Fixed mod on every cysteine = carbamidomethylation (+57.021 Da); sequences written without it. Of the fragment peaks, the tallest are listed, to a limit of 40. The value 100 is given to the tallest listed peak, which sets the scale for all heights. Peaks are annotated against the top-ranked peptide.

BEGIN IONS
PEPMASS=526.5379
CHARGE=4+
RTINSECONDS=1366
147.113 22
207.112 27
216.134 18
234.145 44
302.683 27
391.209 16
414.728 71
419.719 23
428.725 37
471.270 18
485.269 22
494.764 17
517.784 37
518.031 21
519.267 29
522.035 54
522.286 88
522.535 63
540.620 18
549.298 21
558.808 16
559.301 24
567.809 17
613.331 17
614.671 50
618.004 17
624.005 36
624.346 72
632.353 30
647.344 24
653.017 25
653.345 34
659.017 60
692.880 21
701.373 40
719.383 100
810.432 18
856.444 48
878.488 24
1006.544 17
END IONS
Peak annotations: {"y1": 147.113, "y2": 234.145, "y7": 878.488, "y8": 1006.544, "y9^2": 567.809, "y10^2": 624.346, "y11^2": 692.880, "b3": 391.209, "b4": 519.267, "b5": 632.353, "b6": 719.383, "b7": 856.444, "b7^2": 428.725, "b8^2": 485.269, "b9^2": 549.298, "b10^2": 613.331, "b13^2": 810.432, "b13^3": 540.620, "b15^3": 624.005, "b16^3": 653.017, "y2-18": 216.134, "y9-18^2": 558.808, "y9-17^2": 559.301, "b6-18": 701.373, "b7-18^2": 419.719, "a2": 207.112, "prec-18^4": 522.035, "prec-17^4": 522.286, "prec-17^4 isotope": 522.535}
Top hit: SFRQLSHLQQHTRIHSK
Confidence in the match: high
Mods: none; Monoisotopic mass: 2102.1246 Da; Precursor mass error: -1.0 ppm; Share of listed intensity explained: 73%; Bonds covered: 11 of 16; Species: Homo sapiens; Measured neutral mass: 2102.122 Da; Stretches of unproven order: S1-R3, H11-R13, I14-H15

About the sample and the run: Sample from Homo sapiens. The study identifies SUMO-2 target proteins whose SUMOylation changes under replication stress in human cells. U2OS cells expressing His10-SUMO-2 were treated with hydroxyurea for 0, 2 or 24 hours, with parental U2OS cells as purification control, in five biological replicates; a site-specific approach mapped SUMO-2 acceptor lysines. Sample conditions: strain: U2OS; treatment: hydroxyurea; time: 24 h; extract: His10-SUMO-2 conjugate purification (denaturing). Proteins were digested with trypsin. Fragmentation used: HCD.